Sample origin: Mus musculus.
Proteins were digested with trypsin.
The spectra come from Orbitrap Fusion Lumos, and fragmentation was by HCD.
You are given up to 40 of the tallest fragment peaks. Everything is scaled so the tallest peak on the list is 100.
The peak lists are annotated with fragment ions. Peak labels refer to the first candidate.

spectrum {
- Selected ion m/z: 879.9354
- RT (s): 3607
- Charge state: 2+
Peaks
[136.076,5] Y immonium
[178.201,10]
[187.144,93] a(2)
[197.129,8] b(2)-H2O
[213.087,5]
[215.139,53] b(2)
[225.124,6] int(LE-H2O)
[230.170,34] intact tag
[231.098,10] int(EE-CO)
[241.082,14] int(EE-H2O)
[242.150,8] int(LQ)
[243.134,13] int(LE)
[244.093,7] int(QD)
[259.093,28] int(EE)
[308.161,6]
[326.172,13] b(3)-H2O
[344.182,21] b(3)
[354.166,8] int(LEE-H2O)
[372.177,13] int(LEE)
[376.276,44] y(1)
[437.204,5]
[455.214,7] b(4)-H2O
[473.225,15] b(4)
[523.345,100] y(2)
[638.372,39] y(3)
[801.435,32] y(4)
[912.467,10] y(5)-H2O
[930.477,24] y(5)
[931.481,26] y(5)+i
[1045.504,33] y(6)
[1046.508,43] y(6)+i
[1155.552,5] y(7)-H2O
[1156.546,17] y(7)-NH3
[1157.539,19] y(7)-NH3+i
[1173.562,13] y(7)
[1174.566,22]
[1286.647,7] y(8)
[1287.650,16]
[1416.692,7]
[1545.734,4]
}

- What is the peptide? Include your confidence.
  TLEELQDEYDFK(tmt) (99%)

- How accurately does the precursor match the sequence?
  The m/z should be 879.9354 in theory, so the error is 0.0 ppm.